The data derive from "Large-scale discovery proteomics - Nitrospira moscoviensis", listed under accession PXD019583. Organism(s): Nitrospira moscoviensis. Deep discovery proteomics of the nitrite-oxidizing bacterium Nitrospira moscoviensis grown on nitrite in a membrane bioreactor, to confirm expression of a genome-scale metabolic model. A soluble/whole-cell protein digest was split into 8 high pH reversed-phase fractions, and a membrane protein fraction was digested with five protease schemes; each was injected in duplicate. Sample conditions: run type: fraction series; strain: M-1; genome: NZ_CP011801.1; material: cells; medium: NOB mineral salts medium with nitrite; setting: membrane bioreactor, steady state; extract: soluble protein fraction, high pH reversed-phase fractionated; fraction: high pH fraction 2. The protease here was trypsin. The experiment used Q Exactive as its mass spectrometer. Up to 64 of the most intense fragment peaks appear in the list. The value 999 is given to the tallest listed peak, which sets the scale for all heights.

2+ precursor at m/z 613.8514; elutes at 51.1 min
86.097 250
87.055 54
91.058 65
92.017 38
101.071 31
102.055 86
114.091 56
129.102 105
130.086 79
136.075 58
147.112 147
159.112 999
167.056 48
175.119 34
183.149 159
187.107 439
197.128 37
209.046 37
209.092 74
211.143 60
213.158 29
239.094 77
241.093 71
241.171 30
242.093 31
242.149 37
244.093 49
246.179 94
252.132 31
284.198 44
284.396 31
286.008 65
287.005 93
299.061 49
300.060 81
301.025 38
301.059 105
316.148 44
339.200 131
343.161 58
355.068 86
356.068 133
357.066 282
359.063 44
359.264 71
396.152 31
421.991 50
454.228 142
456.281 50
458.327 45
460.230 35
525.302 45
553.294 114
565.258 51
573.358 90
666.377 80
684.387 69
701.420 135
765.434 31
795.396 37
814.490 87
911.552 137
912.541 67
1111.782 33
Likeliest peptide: SVEPIQDVIVK
Chance of being right: 99%
Mods: none
Molecular formula: C55H95N13O18
Calculated monoisotopic mass: 1225.6918 Da
Precursor error: -2.9 ppm
Backbone bonds with an ion: 9 of 10
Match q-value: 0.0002
Organism: Nitrospira moscoviensis
Observed mass: 1225.688 Da
Interpreted peaks: 86.10 = Imm-L/I; 101.07 = Imm-Q; 102.06 = Imm-E; 129.10 = y1-H2O; 130.09 = y1-NH3; 147.11 = y1; 159.11 = a2; 183.15 = int PI-CO; 187.11 = b2; 211.14 = int PI; 213.16 = int VI; 242.15 = int IQ; 244.09 = int QD; 246.18 = y2; 316.15 = b3; 339.20 = int PIQ; 343.16 = int QDV; 359.26 = y3; 454.23 = int PIQD; 456.28 = y8²⁺; 458.33 = y4; 553.29 = int PIQDV; 573.36 = y5; 666.38 = int PIQDVI; 684.39 = y6-NH3; 701.42 = y6; 814.49 = y7; 911.55 = y8